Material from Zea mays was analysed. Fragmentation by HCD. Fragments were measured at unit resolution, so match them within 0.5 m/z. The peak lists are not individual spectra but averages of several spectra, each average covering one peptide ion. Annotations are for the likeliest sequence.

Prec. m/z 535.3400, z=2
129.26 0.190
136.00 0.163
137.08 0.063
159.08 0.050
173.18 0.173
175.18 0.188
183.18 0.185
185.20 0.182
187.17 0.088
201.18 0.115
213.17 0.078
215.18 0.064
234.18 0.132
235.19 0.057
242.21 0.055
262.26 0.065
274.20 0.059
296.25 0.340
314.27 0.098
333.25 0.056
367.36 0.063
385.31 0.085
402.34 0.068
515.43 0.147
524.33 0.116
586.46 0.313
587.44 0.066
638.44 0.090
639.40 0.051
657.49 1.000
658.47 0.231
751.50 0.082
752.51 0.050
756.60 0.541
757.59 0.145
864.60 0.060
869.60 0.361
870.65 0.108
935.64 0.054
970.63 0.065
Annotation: y1 +R = 175.18, y2 +V = 274.20, y3 +Q = 402.34, y4 +I = 515.43, y5 +A = 586.46, y6 +A = 657.49, y7 +V = 756.60, y8 +L = 869.60, y9 +T = 970.63, b2 +VT = 201.18, b3 +L = 314.27, b2-H2O = 183.18, b3-H2O = 296.25, a2 = 173.18, a4 or y3-NH3 = 385.31, y5 isotope = 587.44, y6 isotope = 658.47, y7 isotope = 757.59, y8 isotope = 870.65
Match: VTLVAAIQVR
Confidence: 0.99
Share of listed intensity explained: 70%